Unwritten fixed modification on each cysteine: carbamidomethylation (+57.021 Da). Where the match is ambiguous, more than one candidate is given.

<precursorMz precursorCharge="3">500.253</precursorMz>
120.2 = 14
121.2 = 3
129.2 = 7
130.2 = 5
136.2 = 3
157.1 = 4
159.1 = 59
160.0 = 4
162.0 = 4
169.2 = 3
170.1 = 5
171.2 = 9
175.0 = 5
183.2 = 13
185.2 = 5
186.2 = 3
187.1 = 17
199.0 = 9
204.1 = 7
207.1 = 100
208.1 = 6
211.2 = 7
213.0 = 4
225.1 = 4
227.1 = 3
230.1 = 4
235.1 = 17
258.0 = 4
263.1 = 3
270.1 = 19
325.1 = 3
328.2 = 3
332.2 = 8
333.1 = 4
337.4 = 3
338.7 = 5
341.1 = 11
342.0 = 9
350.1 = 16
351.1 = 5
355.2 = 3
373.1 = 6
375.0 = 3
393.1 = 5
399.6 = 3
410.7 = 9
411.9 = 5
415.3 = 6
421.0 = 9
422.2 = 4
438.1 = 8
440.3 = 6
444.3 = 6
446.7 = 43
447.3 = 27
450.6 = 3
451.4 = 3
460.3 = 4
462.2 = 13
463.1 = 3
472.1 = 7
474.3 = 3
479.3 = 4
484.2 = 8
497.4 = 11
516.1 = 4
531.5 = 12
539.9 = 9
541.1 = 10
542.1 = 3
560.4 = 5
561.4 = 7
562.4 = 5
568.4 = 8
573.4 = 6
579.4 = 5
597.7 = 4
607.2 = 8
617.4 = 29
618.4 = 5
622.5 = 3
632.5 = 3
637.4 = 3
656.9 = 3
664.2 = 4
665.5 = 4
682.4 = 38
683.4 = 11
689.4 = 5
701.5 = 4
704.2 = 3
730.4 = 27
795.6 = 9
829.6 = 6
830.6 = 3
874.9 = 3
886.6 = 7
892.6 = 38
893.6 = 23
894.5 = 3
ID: SFDAWPINAGVHGK (confidence 99%)
Share of listed intensity explained: 50%; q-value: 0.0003; Protein: Urease subunit alpha (ureC, B7KRY2); Position in protein: 188-201; Observed mass: 1497.737 Da; Residues whose order the peaks leave open: S1-F2, G13-K14
What each peak is:
ion	m/z
imm(F)	120.2
imm(W)	159.1
y3(2+)	171.2
y2-NH3	187.1
y2	204.1
a2	207.1
b2	235.1
b3-H2O	332.2
y3	341.1
b3	350.1
b3 isotope	351.1
y4	440.3
y9(2+)	446.7
y5	497.4
y10(2+)	539.9
y6	568.4
b5	607.2
y7	682.4
y7 isotope	683.4
y8	795.6
y9	892.6
y9 isotope	893.6

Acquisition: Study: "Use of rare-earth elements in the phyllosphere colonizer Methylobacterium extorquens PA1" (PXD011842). The sample analysed here came from Methylorubrum extorquens PA1. Proteolytic enzyme: trypsin. The mass spectrometer used was Orbitrap Fusion, with HCD as the fragmentation method. Low-resolution MS/MS; allow 0.5 m/z on fragment masses.